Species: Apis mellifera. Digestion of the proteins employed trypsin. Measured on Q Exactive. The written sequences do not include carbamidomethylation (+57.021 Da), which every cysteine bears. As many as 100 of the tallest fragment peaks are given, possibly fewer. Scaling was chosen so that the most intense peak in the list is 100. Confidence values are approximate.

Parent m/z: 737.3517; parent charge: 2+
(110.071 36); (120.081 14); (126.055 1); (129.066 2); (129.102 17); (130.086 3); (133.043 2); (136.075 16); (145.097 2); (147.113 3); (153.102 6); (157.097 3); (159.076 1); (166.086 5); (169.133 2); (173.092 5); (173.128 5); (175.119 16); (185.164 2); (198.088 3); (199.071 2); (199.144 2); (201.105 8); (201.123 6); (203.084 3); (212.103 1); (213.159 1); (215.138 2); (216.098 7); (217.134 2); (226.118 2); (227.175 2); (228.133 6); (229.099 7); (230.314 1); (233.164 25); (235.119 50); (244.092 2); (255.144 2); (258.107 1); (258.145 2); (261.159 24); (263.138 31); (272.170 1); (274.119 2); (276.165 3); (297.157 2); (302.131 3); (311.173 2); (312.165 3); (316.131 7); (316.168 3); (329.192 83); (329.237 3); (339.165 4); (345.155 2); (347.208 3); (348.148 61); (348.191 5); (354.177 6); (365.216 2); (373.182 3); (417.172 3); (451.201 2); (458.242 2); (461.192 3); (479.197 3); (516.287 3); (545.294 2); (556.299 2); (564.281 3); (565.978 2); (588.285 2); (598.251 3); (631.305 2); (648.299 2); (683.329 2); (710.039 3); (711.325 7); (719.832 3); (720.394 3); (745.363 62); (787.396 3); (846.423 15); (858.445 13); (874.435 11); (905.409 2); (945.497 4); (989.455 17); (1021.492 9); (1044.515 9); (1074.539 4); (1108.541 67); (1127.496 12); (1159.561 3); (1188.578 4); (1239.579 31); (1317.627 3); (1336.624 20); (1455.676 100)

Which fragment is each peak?
110.07: immonium H | 120.08: immonium F | 136.08: immonium Y | 175.12: y1 | 201.11: int(PM-28) | 229.10: int(PM) | 235.12: b2 | 255.14: y2-17 | 272.17: y2 | 312.17: y3-17 | 316.13: int(PMS) | 329.19: y3 | 348.15: b3-18 | 373.18: y7^2 | 479.20: int(PMSY) | 711.33: b6-18 | 745.36: y7 | 858.45: y8 | 1108.54: y10 | 1127.50: b10-18 | 1239.58: y11 | 1336.62: y12

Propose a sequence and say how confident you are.
* HPMSYLPFGDGPR | 0.99

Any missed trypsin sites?
No missed sites.

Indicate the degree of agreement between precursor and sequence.
Expected m/z 737.3508; deviation +1.2 ppm.

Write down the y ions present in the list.
y1, y2, y3, y7, y8, y10, y11 and y12.

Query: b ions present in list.
b2.